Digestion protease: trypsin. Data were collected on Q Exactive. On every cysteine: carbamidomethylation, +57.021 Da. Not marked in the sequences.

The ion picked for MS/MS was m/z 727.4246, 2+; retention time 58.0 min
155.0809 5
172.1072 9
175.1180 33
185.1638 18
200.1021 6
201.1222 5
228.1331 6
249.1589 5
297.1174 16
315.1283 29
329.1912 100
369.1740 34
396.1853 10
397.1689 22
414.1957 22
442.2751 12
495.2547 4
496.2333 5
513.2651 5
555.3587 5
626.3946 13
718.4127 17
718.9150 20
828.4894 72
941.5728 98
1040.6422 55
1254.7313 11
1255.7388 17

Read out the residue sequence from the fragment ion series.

For the precursor at m/z 727.4246 in charge state 2+, the neutral mass is 1452.835 Da.

Starting from water plus a proton (19.018), the y series reads from the C-terminus:
y1 175.1180: +156.1002 = R
y3 329.1912: +154.0732 = a gap that fits G + P (order open)
y4 442.2751: +113.0839 = L/I
y5 555.3587: +113.0836 = L/I
y6 626.3946: +71.0359 = A
y8 828.4894: +202.0948 = a gap that fits A + M, or T + T (order open)
y9 941.5728: +113.0834 = L/I
y10 1040.6422: +99.0694 = V
y12 1254.7313: +214.0891 = a gap that fits D + V (order open)
Going from the last y ion to the whole peptide (MH+): 199.11 = a gap that fits A + Q (order open)

b fragments, read from the N-terminus, starting with one proton (1.007):
b2 200.1021: +199.0948 = a gap that fits A + Q (order open)
b3 315.1283: +115.0262 = D
b4 414.1957: +99.0674 = V
b5 513.2651: +99.0694 = V

What the steps support is [gap 199.0948]DVVL[gap 202.0948]ALL[gap 154.0732]R; they leave the rest open. L is written for L/I.

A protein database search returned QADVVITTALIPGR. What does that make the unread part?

199.0948 Da is QA, whose residues add up to 199.096.
202.0948 Da is TT, whose residues add up to 202.095.
154.0732 Da is PG, whose residues add up to 154.074.
Its calculated mass is 1452.830 Da, and the precursor gives 1452.835.

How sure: very strong
Peak assignments:
y1: 175.1180
y3: 329.1912
y4: 442.2751
y5: 555.3587
y6: 626.3946
y8: 828.4894
y9: 941.5728
y10: 1040.6422
y12: 1254.7313
b2: 200.1021
b3: 315.1283
b4: 414.1957
b5: 513.2651
b3-H2O: 297.1174
b4-H2O: 396.1853
b4-NH3: 397.1689
b5-H2O: 495.2547
b5-NH3: 496.2333
a2: 172.1072
parent-H2O^2: 718.4127
internal PG: 155.0809
parent-H2O^2 isotope: 718.9150
y12 isotope: 1255.7388